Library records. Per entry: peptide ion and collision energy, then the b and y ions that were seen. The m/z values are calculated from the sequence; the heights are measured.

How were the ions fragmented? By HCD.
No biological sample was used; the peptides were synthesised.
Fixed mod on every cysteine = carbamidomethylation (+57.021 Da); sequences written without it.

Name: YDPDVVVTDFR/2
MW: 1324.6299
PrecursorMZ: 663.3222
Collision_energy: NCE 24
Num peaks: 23
175.119 1 y1
279.098 9 b2
319.169 1 y5^2
322.187 11 y2
376.150 1 b3
418.237 1 y7^2
437.214 2 y3
475.751 1 y8^2
491.177 1 b4
524.277 100 y9^2
538.262 9 y4
581.791 2 y10^2
590.246 8 b5
637.330 17 y5
689.314 4 b6
736.399 21 y6
788.383 1 b7
835.467 6 y7
889.430 1 b8
950.494 4 y8
1004.457 1 b9
1047.547 13 y9
1162.574 1 y10

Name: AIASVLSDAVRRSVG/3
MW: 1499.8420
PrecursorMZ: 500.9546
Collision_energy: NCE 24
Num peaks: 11
185.128 13 b2
256.166 2 b3
343.198 1 b4
372.727 1 y7^2
442.266 1 b5
473.757 2 y9^2
530.299 9 y10^2
579.833 6 y11^2
623.349 21 y12^2
658.868 100 y13^2
715.410 1 y14^2

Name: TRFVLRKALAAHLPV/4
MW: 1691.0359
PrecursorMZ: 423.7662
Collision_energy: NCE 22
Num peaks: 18
118.086 2 y1
215.139 45 y2
304.182 1 y6^2
328.223 3 y3
362.570 3 b9^3
386.249 1 b10^3
451.290 1 b7^2
455.614 64 b12^3
478.970 1 y13^3
486.809 2 b8^2
493.309 100 b13^3
525.660 8 b14^3
543.351 1 b9^2
594.882 1 y11^2
607.356 2 y6
614.388 3 b11^2
682.917 21 b12^2
739.459 1 b13^2